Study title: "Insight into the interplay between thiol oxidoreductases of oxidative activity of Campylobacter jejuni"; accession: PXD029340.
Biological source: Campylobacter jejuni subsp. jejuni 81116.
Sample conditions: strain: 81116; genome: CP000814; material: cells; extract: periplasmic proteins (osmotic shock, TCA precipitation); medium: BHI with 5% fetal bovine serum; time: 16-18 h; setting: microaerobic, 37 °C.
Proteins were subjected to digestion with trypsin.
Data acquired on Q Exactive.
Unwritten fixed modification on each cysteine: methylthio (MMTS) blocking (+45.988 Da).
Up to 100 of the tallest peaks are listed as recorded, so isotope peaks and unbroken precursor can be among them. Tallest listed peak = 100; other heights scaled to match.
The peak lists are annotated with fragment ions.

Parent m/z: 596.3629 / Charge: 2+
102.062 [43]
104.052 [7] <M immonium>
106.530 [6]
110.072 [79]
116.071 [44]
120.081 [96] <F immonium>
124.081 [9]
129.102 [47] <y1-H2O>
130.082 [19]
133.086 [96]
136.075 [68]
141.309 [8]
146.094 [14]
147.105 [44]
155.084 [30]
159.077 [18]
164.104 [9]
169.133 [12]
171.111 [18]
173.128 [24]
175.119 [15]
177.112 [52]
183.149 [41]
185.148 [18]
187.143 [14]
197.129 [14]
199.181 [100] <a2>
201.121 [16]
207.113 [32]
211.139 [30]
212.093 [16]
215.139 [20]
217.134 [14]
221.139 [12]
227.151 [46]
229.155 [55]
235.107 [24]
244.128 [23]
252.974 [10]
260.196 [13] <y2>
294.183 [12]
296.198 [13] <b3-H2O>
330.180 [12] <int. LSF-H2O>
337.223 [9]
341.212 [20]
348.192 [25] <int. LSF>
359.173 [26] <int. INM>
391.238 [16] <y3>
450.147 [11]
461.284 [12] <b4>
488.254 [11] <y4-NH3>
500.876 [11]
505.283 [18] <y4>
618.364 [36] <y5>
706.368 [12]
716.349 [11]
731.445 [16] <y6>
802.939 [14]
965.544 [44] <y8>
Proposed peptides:
#1 LLSFIINMIK: firm, 99%
Modified residues: none; Formula: C57H98N12O13S; Calculated monoisotopic mass: 1190.7097 Da; Explained intensity: 31%; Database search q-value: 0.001; Observed mass: 1190.711 Da